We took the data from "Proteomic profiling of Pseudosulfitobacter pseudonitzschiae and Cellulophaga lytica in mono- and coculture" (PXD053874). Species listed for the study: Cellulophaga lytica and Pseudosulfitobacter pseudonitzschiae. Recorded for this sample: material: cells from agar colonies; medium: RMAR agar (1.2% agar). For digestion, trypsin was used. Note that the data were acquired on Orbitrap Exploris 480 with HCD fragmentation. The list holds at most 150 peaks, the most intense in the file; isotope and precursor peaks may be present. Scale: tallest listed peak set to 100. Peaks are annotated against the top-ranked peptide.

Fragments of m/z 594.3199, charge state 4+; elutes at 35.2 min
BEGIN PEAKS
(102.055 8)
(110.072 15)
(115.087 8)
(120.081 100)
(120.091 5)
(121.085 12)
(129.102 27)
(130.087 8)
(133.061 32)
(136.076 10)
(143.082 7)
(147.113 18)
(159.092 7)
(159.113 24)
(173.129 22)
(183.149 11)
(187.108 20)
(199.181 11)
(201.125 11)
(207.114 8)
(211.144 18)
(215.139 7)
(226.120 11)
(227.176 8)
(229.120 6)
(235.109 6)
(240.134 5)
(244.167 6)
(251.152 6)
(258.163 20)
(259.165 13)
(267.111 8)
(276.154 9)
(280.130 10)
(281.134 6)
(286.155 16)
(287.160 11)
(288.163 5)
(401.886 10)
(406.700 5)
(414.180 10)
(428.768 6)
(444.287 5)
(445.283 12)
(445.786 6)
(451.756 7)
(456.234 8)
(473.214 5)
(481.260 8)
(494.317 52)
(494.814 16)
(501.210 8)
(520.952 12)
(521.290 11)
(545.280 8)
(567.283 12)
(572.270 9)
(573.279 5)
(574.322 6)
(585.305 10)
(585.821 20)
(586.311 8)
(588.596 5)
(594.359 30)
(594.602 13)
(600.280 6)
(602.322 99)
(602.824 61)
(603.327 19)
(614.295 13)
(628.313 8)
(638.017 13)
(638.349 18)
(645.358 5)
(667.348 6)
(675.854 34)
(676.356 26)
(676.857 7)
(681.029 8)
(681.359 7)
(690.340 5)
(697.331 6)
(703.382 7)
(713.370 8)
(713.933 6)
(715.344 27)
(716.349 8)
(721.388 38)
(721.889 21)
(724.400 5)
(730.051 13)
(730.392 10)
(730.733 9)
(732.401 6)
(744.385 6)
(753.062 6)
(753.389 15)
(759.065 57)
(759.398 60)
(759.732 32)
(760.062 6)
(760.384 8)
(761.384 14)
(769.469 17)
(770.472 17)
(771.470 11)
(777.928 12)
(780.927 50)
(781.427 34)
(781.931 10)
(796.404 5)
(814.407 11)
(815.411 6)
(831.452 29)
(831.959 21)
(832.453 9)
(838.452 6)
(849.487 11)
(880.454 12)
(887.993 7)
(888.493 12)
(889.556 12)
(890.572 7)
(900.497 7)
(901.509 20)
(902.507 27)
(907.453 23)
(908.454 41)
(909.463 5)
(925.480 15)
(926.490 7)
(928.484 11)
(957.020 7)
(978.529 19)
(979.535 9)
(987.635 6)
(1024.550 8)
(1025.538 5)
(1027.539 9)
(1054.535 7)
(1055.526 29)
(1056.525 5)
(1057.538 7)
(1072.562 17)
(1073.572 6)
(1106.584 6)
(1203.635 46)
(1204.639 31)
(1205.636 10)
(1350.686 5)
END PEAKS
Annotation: 102.055 [Imm-E], 110.072 [Imm-H], 120.081 [Imm-F], 121.085 [Imm-F M+1], 129.102 [y1-H2O], 130.087 [y1-NH3], 147.113 [y1], 159.113 [a2], 183.149 [int(PL-CO)], 187.108 [b2], 207.114 [int(SF-CO)], 211.144 [int(PL)], 215.139 [int(LT)], 226.120 [int(PQ)], 235.109 [int(SF)], 251.152 [int(HL)], 267.111 [int(EH)], 276.154 [y2], 401.886 [y10+++], 414.180 [int(FEH)], 456.234 [b8++], 481.260 [y8-NH3++], 501.210 [int(SFEH)], 520.952 [y13+++], 521.290 [y13+++ M+1], 545.280 [y9-NH3++], 574.322 [y5], 600.280 [b5], 602.322 [y10++], 602.824 [y10++ M+1], 603.327 [y10++ M+2], 638.017 [y16+++], 638.349 [y16+++ M+1], 667.348 [y11-NH3++], 675.854 [y11++], 676.356 [y11++ M+1], 676.857 [y11++ M+2], 681.029 [y17+++], 681.359 [y17+++ M+1], 703.382 [y6-H2O], 713.370 [b6], 721.388 [y6], 730.051 [y18+++], 730.392 [y18+++ M+1], 730.733 [y18+++ M+2], 732.401 [y12++], 759.065 [y19+++], 759.398 [y19+++ M+1], 759.732 [y19+++ M+2], 760.062 [y19+++ M+3], 780.927 [y13++], 781.427 [y13++ M+1], 781.931 [y13++ M+2], 796.404 [b7-H2O], 814.407 [b7], 815.411 [b7 M+1], 831.452 [y14++], 831.959 [y14++ M+1], 849.487 [y7], 887.993 [y15++], 888.493 [y15++ M+1], 978.529 [y8], 979.535 [y8 M+1], 1024.550 [b9], 1106.584 [y9], 1203.635 [y10], 1204.639 [y10 M+1], 1205.636 [y10 M+2], 1350.686 [y11]
What it could be: {"VSFEHLTPLFPQEKFNLAEK": "firm, 99%"}
Modifications: none
Chemical formula: C112H168N26O31
Precursor error: +5.7 ppm
Bonds covered: 17 of 19
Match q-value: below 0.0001
Source protein: Transcription termination factor Rho (rho, F0RGE0)
Location: 268-287
Species: Cellulophaga lytica
Precursor neutral mass: 2373.250 Da
Residues the ladder does not order: N16-A18